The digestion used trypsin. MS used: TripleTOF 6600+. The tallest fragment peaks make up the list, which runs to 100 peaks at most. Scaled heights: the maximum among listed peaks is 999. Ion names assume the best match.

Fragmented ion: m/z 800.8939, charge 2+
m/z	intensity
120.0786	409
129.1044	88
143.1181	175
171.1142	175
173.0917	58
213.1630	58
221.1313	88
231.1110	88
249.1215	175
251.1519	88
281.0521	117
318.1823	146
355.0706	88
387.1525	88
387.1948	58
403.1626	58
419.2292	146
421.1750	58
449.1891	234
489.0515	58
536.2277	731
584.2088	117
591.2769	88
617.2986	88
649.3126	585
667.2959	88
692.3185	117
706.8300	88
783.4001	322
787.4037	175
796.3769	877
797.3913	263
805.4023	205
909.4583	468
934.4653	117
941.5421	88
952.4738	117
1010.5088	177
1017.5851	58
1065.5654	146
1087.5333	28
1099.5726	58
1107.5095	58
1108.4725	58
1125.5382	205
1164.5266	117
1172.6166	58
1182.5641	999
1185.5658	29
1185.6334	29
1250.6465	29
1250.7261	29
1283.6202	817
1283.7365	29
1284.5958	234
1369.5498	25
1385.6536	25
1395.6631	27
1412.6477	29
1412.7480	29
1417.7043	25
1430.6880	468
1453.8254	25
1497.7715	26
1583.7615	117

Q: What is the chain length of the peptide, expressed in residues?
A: It contains 15 residues.

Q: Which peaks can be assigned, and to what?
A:
| m/z | ion |
|---|---|
| 449.1891 | y4+ |
| 536.2277 | y5+ |
| 649.3126 | y6+ |
| 796.3769 | y7+ |
| 909.4583 | y8+ |
| 1010.5088 | y9+ |
| 1125.5382 | y10+ |
| 1182.5641 | y11+ |
| 1283.6202 | y12+ |
| 1430.6880 | y13+ |
| 171.1142 | b2+ |
| 318.1823 | b3+ |
| 419.2292 | b4+ |
| 591.2769 | b6+ |
| 692.3185 | b7+ |
| 805.4023 | b8+ |
| 952.4738 | b9+ |
| 1065.5654 | b10+ |
| 1107.5095 | y10-H2O+ |
| 1164.5266 | y11-H2O+ |
| 1412.6477 | y13-H2O+ |
| 706.8300 | y13-H2O++ |
| 787.4037 | b8-H2O+ |
| 934.4653 | b9-H2O+ |
| 143.1181 | a2+ |
| 231.1110 | internal FT-H2O |
| 249.1215 | internal FT |
| 421.1750 | internal FTGD |
| 120.0786 | F immonium |

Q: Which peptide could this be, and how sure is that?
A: AVFTGDTLFISGC[Carbamidomethyl]GR
Posterior probability: 0.99

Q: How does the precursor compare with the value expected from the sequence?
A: The m/z should be 800.8930 in theory, so the error is +1.1 ppm.